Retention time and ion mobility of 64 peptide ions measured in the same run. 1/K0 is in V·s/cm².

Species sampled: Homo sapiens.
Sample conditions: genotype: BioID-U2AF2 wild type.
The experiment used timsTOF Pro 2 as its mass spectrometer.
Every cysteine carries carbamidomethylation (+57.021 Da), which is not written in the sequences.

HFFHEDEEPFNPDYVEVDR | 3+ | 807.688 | 67.4 min | 0.964
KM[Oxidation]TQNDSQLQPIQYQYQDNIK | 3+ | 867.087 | 55.6 min | 1.005
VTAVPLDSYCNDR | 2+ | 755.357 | 54.0 min | 1.005
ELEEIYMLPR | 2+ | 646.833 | 74.5 min | 1.000
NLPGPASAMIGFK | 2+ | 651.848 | 73.5 min | 0.968
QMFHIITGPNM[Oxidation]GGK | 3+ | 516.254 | 53.5 min | 0.841
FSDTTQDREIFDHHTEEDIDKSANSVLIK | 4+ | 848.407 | 63.1 min | 1.061
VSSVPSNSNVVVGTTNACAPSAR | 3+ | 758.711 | 52.2 min | 1.034
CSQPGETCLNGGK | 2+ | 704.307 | 31.3 min | 0.990
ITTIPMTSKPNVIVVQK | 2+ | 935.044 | 61.4 min | 1.220
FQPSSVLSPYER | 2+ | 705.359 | 63.3 min | 1.021
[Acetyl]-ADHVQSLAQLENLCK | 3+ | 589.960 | 73.6 min | 0.905
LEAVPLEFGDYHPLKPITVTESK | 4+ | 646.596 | 79.3 min | 0.945
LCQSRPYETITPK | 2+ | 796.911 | 38.4 min | 1.092
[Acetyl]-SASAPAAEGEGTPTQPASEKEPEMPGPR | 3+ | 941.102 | 55.0 min | 1.075
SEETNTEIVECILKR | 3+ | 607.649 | 68.0 min | 0.872
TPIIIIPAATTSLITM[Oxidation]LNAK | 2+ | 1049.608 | 101.1 min | 1.266
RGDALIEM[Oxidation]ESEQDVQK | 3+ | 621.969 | 40.4 min | 0.904
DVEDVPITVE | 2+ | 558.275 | 72.9 min | 0.873
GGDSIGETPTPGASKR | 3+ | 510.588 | 29.3 min | 0.841
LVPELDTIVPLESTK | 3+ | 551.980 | 86.1 min | 0.864
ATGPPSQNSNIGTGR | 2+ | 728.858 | 29.7 min | 0.997
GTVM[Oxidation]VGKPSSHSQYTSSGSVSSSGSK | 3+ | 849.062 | 27.8 min | 0.992
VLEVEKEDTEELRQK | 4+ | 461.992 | 40.3 min | 0.814
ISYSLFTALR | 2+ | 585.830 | 79.9 min | 0.911
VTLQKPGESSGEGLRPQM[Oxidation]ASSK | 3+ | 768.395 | 35.3 min | 1.025
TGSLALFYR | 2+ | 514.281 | 64.3 min | 0.885
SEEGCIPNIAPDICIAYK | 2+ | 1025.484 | 81.6 min | 1.199
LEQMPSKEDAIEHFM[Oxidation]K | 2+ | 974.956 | 49.4 min | 1.154
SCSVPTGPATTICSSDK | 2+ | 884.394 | 47.6 min | 1.094
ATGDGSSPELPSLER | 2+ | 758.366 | 56.6 min | 1.028
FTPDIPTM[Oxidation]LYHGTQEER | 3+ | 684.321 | 63.0 min | 0.904
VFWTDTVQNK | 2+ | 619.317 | 57.4 min | 0.953
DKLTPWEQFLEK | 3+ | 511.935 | 79.8 min | 0.807
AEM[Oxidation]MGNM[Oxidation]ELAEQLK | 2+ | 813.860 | 51.6 min | 1.059
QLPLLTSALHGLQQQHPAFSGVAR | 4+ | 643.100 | 81.5 min | 0.934
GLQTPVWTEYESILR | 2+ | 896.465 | 90.8 min | 1.117
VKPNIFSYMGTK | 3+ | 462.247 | 59.8 min | 0.782
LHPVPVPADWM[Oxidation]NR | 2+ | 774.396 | 57.4 min | 1.041
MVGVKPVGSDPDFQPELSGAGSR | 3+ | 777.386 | 62.7 min | 0.959
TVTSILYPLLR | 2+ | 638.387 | 88.0 min | 0.951
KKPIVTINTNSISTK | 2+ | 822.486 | 39.7 min | 1.089
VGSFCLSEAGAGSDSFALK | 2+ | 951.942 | 75.0 min | 1.163
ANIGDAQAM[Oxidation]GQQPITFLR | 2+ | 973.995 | 68.5 min | 1.168
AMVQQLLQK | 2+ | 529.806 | 55.1 min | 0.906
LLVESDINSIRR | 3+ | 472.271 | 55.6 min | 0.785
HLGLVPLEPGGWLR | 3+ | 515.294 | 82.8 min | 0.787
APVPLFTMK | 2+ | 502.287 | 68.0 min | 0.850
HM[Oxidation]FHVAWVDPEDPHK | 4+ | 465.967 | 49.9 min | 0.838
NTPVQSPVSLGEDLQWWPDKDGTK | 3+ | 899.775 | 84.8 min | 1.036
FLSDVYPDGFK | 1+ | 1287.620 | 70.3 min | 1.404
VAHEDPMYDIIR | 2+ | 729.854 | 59.3 min | 1.032
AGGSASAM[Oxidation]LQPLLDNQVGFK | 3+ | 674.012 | 75.4 min | 0.952
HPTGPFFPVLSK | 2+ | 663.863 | 64.0 min | 1.001
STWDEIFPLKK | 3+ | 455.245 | 73.0 min | 0.783
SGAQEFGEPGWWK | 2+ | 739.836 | 69.1 min | 1.018
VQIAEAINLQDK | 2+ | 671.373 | 61.5 min | 1.015
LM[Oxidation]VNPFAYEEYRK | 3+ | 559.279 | 62.6 min | 0.899
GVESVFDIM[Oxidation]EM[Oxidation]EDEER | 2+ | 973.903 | 69.1 min | 1.138
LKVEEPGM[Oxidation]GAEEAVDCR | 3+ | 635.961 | 45.9 min | 0.878
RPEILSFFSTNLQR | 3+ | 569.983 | 79.7 min | 0.897
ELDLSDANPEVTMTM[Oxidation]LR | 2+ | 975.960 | 77.5 min | 1.166
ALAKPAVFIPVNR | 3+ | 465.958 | 59.6 min | 0.851
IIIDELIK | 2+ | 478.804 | 78.7 min | 0.860